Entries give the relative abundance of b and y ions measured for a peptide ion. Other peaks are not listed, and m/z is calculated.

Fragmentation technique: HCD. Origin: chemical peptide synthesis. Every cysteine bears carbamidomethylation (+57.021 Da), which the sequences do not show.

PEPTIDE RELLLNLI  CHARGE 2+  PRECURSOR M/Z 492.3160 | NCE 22
132.102 16 [y1]
245.186 14 [y2]
313.205 7 [b5²⁺]
359.229 3 [y3]
370.227 17 [b6²⁺]
399.235 2 [b3]
426.769 19 [b7²⁺]
512.319 21 [b4]
625.403 23 [b5]
739.446 100 [b6]
852.530 37 [b7]

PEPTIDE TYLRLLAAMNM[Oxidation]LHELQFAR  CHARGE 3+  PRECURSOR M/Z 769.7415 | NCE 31
175.119 29 [y1]
265.118 7 [b2]
393.224 7 [y3]
450.738 64 [y7²⁺]
507.280 7 [y8²⁺]
521.283 21 [y4]
534.303 7 [b4]
574.318 7 [b10²⁺]
580.798 7 [y9²⁺]
634.367 54 [y5]
647.836 18 [b11²⁺]
703.339 7 [y11²⁺]
760.472 14 [b6]
763.410 82 [y6]
772.907 18 [b13²⁺]
831.509 21 [b7]
837.429 14 [b14²⁺]
893.971 4 [b15²⁺]
900.469 100 [y7]
902.546 39 [b8]
958.000 7 [b16²⁺]
1013.553 36 [y8]
1031.534 7 [b17²⁺]
1033.586 32 [b9]
1147.629 18 [b10]
1294.665 7 [b11]

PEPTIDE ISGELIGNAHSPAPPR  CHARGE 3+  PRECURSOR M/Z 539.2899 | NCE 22
201.123 29 [b2]
369.224 2 [y3]
387.187 14 [b4]
473.746 3 [y9²⁺]
496.762 2 [b10²⁺]
500.271 11 [b5]
502.257 40 [y10²⁺]
537.314 8 [y5]
540.278 6 [b11²⁺]
558.799 40 [y11²⁺]
613.356 6 [b6]
615.341 35 [y12²⁺]
624.346 5 [y6]
679.862 8 [y13²⁺]
708.373 100 [y14²⁺]
751.889 92 [y15²⁺]

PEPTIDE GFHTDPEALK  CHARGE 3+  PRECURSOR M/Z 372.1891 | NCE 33
147.113 100 [y1]
222.106 1 [b4²⁺]
260.197 44 [y2]
279.168 24 [y5²⁺]
279.619 9 [b5²⁺]
328.145 17 [b6²⁺]
331.234 60 [y3]
342.156 46 [b3]
443.204 21 [b4]
455.735 1 [y8²⁺]
460.277 25 [y4]
557.329 16 [y5]
558.231 74 [b5]
655.283 7 [b6]
773.404 1 [y7]
784.326 2 [b7]

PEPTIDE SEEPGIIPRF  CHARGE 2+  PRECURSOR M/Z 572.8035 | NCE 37
217.082 59 [b2]
322.187 2 [y2]
346.124 5 [b3]
400.245 18 [y7²⁺]
419.240 50 [y3]
532.324 42 [y4]
645.408 15 [y5]
702.430 61 [y6]
799.482 100 [y7]
928.525 9 [y8]

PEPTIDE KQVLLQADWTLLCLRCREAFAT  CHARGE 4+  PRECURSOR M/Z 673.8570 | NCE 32
120.066 31 [y1]
191.103 3 [y2]
257.161 6 [b2]
291.702 6 [b5²⁺]
355.732 10 [b6²⁺]
356.229 18 [b3]
391.250 3 [b7²⁺]
448.764 1 [b8²⁺]
469.313 45 [b4]
541.803 2 [b9²⁺]
562.287 2 [y9²⁺]
582.397 52 [b5]
642.303 12 [y10²⁺]
698.845 41 [y11²⁺]
710.456 17 [b6]
755.387 64 [y12²⁺]
781.493 5 [b7]
785.427 1 [b13²⁺]
805.911 100 [y13²⁺]
834.775 1 [b20³⁺]
854.383 2 [y7]
896.520 19 [b8]
898.950 50 [y14²⁺]
956.464 34 [y15²⁺]
991.982 31 [y16²⁺]
1056.012 4 [y17²⁺]
1082.599 2 [b9]